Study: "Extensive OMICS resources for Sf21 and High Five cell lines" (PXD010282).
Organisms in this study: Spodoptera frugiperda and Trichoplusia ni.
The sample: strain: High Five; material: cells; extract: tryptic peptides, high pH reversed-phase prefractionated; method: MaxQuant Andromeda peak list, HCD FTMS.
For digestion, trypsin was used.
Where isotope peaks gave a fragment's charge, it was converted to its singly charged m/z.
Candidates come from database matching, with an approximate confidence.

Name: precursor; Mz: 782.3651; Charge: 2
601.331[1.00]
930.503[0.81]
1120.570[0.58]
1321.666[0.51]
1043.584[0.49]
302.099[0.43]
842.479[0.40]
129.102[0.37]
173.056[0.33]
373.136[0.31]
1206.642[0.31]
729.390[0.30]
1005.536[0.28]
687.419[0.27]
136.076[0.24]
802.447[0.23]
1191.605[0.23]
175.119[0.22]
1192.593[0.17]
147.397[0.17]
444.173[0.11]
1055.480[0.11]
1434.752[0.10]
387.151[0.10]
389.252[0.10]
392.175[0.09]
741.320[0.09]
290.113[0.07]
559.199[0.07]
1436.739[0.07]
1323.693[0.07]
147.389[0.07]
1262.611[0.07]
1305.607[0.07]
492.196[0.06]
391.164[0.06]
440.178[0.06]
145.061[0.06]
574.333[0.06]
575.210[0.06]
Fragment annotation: 175.12 [y1+]; 389.25 [y3+]; 601.33 [y5+]; 729.39 [y6+]; 842.48 [y7+]; 1005.54 [y8+]; 1120.57 [y9+]; 1191.61 [y10+]; 173.06 [b1+]; 302.10 [b2+]; 373.14 [b3+]; 444.17 [b4+]; 559.20 [b5+]; 145.06 [a1+]; 387.15 [int(EAAD)]; 136.08 [Imm-Y]
Sequence: [Carbamyl]-EEAADYLQPDTIR
Confidence: very likely
Formula: C66H102N18O26
Theoretical neutral mass: 1562.7213 Da
Intensity explained: 52%
Measured neutral mass: 1562.716 Da